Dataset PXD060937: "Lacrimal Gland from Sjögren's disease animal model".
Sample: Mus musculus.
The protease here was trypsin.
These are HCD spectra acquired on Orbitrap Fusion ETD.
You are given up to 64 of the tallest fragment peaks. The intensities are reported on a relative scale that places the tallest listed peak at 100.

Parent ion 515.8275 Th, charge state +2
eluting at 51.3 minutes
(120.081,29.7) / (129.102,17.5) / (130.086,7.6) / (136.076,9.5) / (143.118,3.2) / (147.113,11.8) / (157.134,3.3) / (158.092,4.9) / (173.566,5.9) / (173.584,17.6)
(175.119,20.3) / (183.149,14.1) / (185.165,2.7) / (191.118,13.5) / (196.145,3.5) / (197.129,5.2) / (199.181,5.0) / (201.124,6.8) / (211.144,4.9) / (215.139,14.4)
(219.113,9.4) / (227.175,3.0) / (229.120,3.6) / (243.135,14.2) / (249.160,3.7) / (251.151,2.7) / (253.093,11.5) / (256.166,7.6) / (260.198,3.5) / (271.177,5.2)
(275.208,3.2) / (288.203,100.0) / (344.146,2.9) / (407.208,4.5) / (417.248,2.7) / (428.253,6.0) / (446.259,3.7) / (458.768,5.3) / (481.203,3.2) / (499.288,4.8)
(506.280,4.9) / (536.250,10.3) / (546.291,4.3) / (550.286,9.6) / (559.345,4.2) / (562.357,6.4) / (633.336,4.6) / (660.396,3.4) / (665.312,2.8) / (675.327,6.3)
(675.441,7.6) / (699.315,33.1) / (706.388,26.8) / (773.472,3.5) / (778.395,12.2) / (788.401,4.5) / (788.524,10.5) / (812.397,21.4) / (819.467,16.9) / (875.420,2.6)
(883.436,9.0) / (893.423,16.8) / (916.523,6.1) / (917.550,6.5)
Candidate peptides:
1. LEIISSLKK 90%
Mods: none; Formula: C47H87N11O14; Theoretical neutral mass: 1029.6434 Da; Backbone bonds with an ion: 5 of 8; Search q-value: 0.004; From protein: Beta-hexosaminidase subunit beta (Hexb, P20060); Protein positions: 371-379; Cleavage: one end was not made by the enzyme
Assigned peaks:
(120.081,29.7) [unassigned] / (129.102,17.5) [y1-H2O] / (130.086,7.6) [y1-NH3] / (136.076,9.5) [unassigned] / (143.118,3.2) [unassigned] / (147.113,11.8) [y1] / (157.134,3.3) [unassigned] / (158.092,4.9) [unassigned] / (173.566,5.9) [unassigned] / (173.584,17.6) [unassigned]
(175.119,20.3) [unassigned] / (183.149,14.1) [unassigned] / (185.165,2.7) [unassigned] / (191.118,13.5) [unassigned] / (196.145,3.5) [unassigned] / (197.129,5.2) [unassigned] / (199.181,5.0) [unassigned] / (201.124,6.8) [unassigned] / (211.144,4.9) [unassigned] / (215.139,14.4) [a2]
(219.113,9.4) [unassigned] / (227.175,3.0) [unassigned] / (229.120,3.6) [unassigned] / (243.135,14.2) [b2] / (249.160,3.7) [unassigned] / (251.151,2.7) [unassigned] / (253.093,11.5) [unassigned] / (256.166,7.6) [unassigned] / (260.198,3.5) [unassigned] / (271.177,5.2) [unassigned]
(275.208,3.2) [y2] / (288.203,100.0) [unassigned] / (344.146,2.9) [unassigned] / (407.208,4.5) [unassigned] / (417.248,2.7) [unassigned] / (428.253,6.0) [unassigned] / (446.259,3.7) [unassigned] / (458.768,5.3) [unassigned] / (481.203,3.2) [unassigned] / (499.288,4.8) [unassigned]
(506.280,4.9) [unassigned] / (536.250,10.3) [unassigned] / (546.291,4.3) [unassigned] / (550.286,9.6) [unassigned] / (559.345,4.2) [unassigned] / (562.357,6.4) [y5] / (633.336,4.6) [unassigned] / (660.396,3.4) [unassigned] / (665.312,2.8) [unassigned] / (675.327,6.3) [unassigned]
(675.441,7.6) [y6] / (699.315,33.1) [unassigned] / (706.388,26.8) [unassigned] / (773.472,3.5) [unassigned] / (778.395,12.2) [unassigned] / (788.401,4.5) [unassigned] / (788.524,10.5) [y7] / (812.397,21.4) [unassigned] / (819.467,16.9) [unassigned] / (875.420,2.6) [unassigned]
(883.436,9.0) [unassigned] / (893.423,16.8) [unassigned] / (916.523,6.1) [unassigned] / (917.550,6.5) [unassigned]